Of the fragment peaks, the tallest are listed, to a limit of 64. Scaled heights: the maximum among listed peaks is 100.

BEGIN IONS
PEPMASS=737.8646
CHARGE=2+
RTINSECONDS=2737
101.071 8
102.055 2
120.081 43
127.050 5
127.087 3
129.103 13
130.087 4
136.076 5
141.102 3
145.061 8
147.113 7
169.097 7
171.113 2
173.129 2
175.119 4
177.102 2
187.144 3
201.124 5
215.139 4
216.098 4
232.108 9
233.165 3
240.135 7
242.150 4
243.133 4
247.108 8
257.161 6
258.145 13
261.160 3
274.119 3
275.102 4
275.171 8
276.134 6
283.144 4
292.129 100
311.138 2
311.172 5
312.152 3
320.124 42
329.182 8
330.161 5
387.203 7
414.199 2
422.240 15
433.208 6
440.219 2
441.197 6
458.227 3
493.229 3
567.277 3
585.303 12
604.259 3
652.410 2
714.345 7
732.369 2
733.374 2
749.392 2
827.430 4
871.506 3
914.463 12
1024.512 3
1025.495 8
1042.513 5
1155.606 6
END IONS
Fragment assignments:
147.113	y1+
275.171	y2+
422.240	y3+
585.303	y4+
714.345	y5+
827.430	y6+
914.463	y7+
1042.513	y8+
1155.606	y9+
320.124	b2+
433.208	b3+
129.103	y1-H2O+
130.087	y1-NH3+
257.161	y2-H2O+
258.145	y2-NH3+
1024.512	y8-H2O+
1025.495	y8-NH3+
145.061	a1+
292.129	a2+
173.129	SL-CO internal
201.124	SL internal
215.139	LE-CO internal
216.098	QS internal
233.165	FI-CO internal
242.150	IQ internal
243.133	LE internal
261.160	FI internal
276.134	FQ internal
283.144	YF-CO internal
311.138	YF internal
311.172	IQS-H2O internal
329.182	IQS internal
458.227	QSLE internal
493.229	SLEY internal
101.071	Imm-Q
102.055	Imm-E
120.081	Imm-F
136.076	Imm-Y
Match: (cam)-DFIQSLEYFQK, 0.70 / anything else, 0.30
Neutral mass: 1473.715 Da

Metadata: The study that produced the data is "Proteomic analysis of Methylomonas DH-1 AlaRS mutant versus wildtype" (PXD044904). The sample was obtained from Methylomonas sp. Recorded for this sample: strain: DH-1; material: cells; medium: nitrate mineral salts medium with 20% methane. The proteins underwent trypsin digestion. Acquisition details: instrument Q Exactive Plus, fragmentation HCD.